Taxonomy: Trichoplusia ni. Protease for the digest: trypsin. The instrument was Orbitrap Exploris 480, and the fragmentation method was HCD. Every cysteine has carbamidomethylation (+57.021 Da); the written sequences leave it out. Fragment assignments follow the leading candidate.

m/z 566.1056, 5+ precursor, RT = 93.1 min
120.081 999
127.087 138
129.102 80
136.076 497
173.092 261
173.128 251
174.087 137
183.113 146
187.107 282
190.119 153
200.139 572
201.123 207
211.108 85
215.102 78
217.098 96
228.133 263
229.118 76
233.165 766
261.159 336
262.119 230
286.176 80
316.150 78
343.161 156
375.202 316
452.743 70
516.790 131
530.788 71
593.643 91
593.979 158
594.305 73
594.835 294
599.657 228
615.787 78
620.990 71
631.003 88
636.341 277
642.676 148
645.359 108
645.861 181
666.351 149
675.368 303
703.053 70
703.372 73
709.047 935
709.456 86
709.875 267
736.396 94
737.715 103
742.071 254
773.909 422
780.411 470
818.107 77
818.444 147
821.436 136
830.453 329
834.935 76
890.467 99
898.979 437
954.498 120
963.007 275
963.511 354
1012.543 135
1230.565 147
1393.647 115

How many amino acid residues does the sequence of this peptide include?
The peptide has 25 residues.

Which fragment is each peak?
imm(F) 120.081, y1-H2O 129.102, int. VT-CO 173.128, int. VT-H2O 183.113, int. DV-CO 187.107, int. NL-CO 200.139, int. VT 201.123, int. DV 215.102, int. NL 228.133, int. LD 229.118, a2 233.165, b2 261.159, int. FN 262.119, int. DVT 316.150, int. NLD 343.161, b3 375.202, y9^2 516.790, y11^2 594.835, y16^3 599.657, y12^2 645.359, y18^3 675.368, y19^3 709.047, y13^2 709.875, y20^3 742.071, y14^2 773.909, y21^3 780.411, y22^3 818.107, y22^3 13C 818.444, y15^2 830.453, y16-NH3^2 890.467, y16^2 898.979, y17-NH3^2 954.498, y17^2 963.007, y17^2 13C 963.511, y18^2 1012.543

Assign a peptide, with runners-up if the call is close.
LFNLDVTVQHLQETGVGRTVNAMRK (0.99)

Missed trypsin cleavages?
2 altogether: after R18 and R24.